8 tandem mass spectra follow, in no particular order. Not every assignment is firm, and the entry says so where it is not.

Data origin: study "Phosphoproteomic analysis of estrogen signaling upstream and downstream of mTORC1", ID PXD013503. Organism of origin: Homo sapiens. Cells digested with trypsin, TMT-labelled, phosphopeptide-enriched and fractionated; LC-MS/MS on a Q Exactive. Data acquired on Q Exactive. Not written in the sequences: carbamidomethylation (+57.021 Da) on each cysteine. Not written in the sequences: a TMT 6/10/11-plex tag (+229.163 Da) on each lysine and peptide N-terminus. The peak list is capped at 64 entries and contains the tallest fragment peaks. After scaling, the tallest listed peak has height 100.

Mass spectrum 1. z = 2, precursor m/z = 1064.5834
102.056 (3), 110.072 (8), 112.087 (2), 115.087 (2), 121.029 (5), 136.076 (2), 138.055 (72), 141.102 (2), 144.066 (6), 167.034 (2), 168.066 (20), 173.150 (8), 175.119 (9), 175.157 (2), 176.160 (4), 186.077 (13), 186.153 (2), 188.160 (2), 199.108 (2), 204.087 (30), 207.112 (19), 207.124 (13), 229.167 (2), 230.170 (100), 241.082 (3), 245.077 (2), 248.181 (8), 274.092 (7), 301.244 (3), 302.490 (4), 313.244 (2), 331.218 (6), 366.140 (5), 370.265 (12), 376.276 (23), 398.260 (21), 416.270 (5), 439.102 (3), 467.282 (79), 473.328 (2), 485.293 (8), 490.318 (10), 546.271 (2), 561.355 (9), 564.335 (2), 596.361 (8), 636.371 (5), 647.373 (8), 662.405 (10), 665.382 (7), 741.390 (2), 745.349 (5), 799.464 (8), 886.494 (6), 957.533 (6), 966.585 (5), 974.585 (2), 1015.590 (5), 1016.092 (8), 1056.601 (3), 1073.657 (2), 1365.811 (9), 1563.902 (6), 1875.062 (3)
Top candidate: PAS[Phospho]PTPVIVASHTANK
Confidence: 98%
Modifications: phosphorylation on S3
Explained intensity: 52%
Protein match: Coatomer subunit beta' (COPB2, P35606)
Explained peaks: imm(H) at 110.07, tag ion at 230.17, a2+ at 370.27, y1+ at 376.28, b2+ at 398.26, b3-H3PO4+ at 467.28, y2+ at 490.32, y3+ at 561.36, b4-H3PO4+ at 564.34, y4+ at 662.41, b5-H3PO4+ at 665.38, b5-H2O+ at 745.35, y5+ at 799.46, y6+ at 886.49, y7+ at 957.53, b8-H3PO4+ at 974.59, parent-H3PO4++ at 1015.59, parent-H3PO4++ M+1 at 1016.09, y8+ at 1056.60, b9-H3PO4+ at 1073.66, y11+ at 1365.81, y13+ at 1563.90

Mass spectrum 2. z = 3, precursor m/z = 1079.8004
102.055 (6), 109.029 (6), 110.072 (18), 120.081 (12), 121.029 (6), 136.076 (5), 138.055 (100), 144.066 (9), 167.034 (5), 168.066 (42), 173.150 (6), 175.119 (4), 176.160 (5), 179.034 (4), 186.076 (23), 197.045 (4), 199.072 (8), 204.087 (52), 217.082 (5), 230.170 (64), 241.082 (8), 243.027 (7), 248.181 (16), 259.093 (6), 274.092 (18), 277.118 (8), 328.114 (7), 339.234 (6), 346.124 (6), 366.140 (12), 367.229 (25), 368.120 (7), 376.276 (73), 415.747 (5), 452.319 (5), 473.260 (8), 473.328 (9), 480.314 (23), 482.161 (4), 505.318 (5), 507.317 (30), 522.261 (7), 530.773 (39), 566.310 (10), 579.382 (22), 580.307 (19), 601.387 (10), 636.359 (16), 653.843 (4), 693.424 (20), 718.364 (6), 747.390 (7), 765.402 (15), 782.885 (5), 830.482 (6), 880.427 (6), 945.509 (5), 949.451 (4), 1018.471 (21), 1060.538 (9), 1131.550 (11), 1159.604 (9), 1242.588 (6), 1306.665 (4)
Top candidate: unknown

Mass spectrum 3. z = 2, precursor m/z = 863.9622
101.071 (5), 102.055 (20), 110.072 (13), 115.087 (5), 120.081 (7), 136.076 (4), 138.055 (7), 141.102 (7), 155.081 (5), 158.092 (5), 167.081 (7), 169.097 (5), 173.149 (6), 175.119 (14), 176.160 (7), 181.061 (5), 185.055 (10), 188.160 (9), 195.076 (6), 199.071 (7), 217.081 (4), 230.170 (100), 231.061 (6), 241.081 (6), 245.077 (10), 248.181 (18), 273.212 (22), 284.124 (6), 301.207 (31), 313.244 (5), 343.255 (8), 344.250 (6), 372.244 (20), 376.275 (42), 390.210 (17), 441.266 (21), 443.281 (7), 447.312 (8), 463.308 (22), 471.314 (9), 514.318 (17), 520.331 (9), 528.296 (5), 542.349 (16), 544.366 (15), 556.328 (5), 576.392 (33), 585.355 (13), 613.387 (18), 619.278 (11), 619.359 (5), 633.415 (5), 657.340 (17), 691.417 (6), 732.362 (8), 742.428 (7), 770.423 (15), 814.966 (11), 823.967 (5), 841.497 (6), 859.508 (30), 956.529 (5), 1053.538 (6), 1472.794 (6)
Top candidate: AAS[Phospho]SELPADISK
Confidence: 70%
Alternative assignments: AASS[Phospho]ELPADISK, probability 15%
The peaks do not settle the modification site.
Protein match: 182 kDa tankyrase-1-binding protein (TNKS1BP1, Q9C0C2)
Explained peaks, taking the likeliest candidate: imm(E) at 102.06, tag ion at 230.17, a1+ at 273.21, int. PAD at 284.12, b1+ at 301.21, a2+ at 344.25, b2+ at 372.24, y1+ at 376.28, b3-H3PO4+ at 441.27, y2+ at 463.31, b4-H3PO4+ at 528.30, y3+ at 576.39, b5-H3PO4+ at 657.34, y4+ at 691.42, b6-H3PO4+ at 770.42, parent-H3PO4++ at 814.97, y6-H2O+ at 841.50, y6+ at 859.51, b9-H3PO4+ at 1053.54

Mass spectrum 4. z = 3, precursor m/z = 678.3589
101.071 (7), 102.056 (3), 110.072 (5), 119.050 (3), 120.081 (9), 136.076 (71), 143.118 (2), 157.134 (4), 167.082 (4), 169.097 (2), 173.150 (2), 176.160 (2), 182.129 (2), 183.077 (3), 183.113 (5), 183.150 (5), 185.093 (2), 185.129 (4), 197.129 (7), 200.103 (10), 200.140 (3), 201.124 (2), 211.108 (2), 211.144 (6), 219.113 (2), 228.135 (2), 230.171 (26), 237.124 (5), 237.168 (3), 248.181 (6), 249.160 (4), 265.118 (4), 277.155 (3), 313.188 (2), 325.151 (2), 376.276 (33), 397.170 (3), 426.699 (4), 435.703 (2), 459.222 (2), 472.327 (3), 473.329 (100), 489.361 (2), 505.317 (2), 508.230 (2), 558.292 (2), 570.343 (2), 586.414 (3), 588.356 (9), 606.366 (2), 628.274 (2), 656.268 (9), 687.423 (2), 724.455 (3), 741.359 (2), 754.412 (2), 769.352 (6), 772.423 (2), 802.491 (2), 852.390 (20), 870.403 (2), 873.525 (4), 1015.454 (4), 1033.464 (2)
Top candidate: S[Phospho]CVITYLAQVDPK at M+1
Confidence: 99%
Modifications: phosphorylation on S1
Explained intensity: 77%
Protein match: START domain-containing protein 10 (STARD10, Q9Y365)
Explained peaks: imm(Q) at 101.07, imm(Y) at 136.08, int. LA-CO at 157.13, int. LA at 185.13, int. AQ at 200.10, int. QV-CO at 200.14, int. QV at 228.14, tag ion at 230.17, int. TY-CO at 237.12, y2++ at 237.17, int. YL-CO at 249.16, int. TY at 265.12, int. YL at 277.16, int. LAQ at 313.19, y1+ at 376.28, b1+ at 397.17, b2-H3PO4+ at 459.22, y2+ at 473.33, b3-H3PO4+ at 558.29, y3-H2O+ at 570.34, y3+ at 588.36, a3+ at 628.27, b3+ at 656.27, y4+ at 687.42, a4+ at 741.36, b4+ at 769.35, b5-H3PO4+ at 772.42, b5-H2O+ at 852.39, b5+ at 870.40, b6-H2O+ at 1015.45, b6+ at 1033.46

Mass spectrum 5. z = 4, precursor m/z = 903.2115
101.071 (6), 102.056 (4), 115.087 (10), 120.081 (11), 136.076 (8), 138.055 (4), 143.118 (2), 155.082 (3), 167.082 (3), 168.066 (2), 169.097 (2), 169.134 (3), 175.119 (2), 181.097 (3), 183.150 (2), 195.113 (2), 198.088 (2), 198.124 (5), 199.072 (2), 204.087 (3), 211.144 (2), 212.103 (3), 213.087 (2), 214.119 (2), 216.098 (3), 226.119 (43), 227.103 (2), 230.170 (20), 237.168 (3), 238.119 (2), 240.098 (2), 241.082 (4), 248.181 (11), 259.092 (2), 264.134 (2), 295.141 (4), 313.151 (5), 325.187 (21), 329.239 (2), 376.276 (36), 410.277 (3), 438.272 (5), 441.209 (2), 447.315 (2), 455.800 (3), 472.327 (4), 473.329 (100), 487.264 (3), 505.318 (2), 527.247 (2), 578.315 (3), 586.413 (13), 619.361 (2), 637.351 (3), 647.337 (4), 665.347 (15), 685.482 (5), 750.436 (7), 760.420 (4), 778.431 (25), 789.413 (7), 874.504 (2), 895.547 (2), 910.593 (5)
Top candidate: unidentified

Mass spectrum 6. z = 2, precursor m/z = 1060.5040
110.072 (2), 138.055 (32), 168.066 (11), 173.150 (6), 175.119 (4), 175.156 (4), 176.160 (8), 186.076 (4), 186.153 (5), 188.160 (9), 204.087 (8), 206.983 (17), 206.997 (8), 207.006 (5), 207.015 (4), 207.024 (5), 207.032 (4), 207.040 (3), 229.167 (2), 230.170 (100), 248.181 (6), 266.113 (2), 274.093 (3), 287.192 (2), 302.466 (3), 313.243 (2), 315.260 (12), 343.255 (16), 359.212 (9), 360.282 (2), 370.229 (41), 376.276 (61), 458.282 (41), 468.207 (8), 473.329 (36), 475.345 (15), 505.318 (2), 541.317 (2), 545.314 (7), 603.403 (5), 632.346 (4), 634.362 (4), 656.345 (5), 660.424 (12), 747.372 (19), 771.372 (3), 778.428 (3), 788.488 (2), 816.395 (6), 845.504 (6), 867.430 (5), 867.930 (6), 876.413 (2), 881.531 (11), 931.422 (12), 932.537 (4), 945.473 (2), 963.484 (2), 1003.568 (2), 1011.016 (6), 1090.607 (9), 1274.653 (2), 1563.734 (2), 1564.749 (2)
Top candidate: LDSSDS[Phospho]DSASGQGQVK at M+1
Confidence: 98%
Modifications: phosphorylation on S6
Explained intensity: 53%
Protein match: snRNA-activating protein complex subunit 1 (SNAPC1, Q16533)
Explained peaks: tag ion at 230.17, a1+ at 315.26, b1+ at 343.26, y1+ at 376.28, b2+ at 458.28, y2+ at 475.35, b3+ at 545.31, y3+ at 603.40, b4+ at 632.35, y4+ at 660.42, b5+ at 747.37, y5+ at 788.49, b6-H3PO4+ at 816.40, y6+ at 845.50, b7-H3PO4+ at 931.42, y7+ at 932.54, y8+ at 1003.57, parent-H3PO4++ at 1011.02, y9+ at 1090.61, y11-H3PO4+ at 1274.65, y14-H3PO4+ at 1563.73, y14-H3PO4+ M+1 at 1564.75

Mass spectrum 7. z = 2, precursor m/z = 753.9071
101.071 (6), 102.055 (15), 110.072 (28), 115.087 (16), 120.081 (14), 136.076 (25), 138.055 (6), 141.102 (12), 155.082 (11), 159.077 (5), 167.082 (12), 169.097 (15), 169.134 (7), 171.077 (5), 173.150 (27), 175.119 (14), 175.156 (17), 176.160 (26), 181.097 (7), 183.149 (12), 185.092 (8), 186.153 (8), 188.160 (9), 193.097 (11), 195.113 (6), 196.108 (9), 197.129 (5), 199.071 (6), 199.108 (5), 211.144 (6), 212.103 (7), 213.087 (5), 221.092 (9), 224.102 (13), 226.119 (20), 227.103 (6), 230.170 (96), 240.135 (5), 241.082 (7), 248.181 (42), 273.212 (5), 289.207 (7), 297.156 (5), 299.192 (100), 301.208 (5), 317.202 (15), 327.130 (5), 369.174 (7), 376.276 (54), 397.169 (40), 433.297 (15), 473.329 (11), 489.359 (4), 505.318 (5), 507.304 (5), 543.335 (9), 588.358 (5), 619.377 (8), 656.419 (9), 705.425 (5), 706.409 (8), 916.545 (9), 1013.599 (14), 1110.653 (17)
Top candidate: S[Phospho]PPPLSWGK
Confidence: 99%
Modifications: phosphorylation on S1
Explained intensity: 29%
Protein match: Protein TASOR (TASOR, Q9UK61)
Explained peaks: tag ion at 230.17, a1+ at 369.17, y1+ at 376.28, b1+ at 397.17, y2+ at 433.30, y7++ at 507.30, y3+ at 619.38, y4+ at 706.41, y6+ at 916.55, y7+ at 1013.60, y8+ at 1110.65

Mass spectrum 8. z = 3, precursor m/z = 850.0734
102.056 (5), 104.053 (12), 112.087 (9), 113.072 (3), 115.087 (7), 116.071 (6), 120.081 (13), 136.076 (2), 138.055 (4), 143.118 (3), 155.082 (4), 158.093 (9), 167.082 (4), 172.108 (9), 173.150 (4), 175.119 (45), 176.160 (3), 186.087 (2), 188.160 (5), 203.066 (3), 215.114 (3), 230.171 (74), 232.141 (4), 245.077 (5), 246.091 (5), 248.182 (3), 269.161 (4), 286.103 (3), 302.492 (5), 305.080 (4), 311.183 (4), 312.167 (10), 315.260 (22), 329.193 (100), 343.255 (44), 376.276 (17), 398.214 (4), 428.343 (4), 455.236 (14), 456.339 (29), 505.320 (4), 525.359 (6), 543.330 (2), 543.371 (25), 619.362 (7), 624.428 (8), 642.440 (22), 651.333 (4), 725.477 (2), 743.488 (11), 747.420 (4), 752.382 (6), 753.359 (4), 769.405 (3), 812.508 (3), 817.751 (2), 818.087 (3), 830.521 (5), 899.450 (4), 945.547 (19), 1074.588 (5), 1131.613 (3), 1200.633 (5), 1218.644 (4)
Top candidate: LLSVTSDEGSMNAFTGRGS[Phospho]PGR
Confidence: 98%
Modifications: phosphorylation on S19
Explained intensity: 81%
Protein match: Histone acetyltransferase KAT6B (KAT6B, Q8WYB5)
Explained peaks: imm(E) at 102.06, imm(M) at 104.05, imm(R-NH3) at 112.09, imm(F) at 120.08, int. PG at 155.08, y1-NH3+ at 158.09, y1+ at 175.12, int. NA at 186.09, int. SD at 203.07, y2-NH3+ at 215.11, tag ion at 230.17, y2+ at 232.14, int. DE at 245.08, int. MN at 246.09, y3-H2O+ at 311.18, y3-NH3+ at 312.17, a1+ at 315.26, y3+ at 329.19, b1+ at 343.26, y4-H3PO4+ at 398.21, a2+ at 428.34, y5-H3PO4+ at 455.24, b2+ at 456.34, b3-H2O+ at 525.36, b3+ at 543.37, b4-H2O+ at 624.43, b4+ at 642.44, b5-H2O+ at 725.48, b5+ at 743.49, y8-H3PO4+ at 769.41, b6-H2O+ at 812.51, b6+ at 830.52, b7+ at 945.55, b8+ at 1074.59, b9+ at 1131.61, b10-H2O+ at 1200.63, b10+ at 1218.64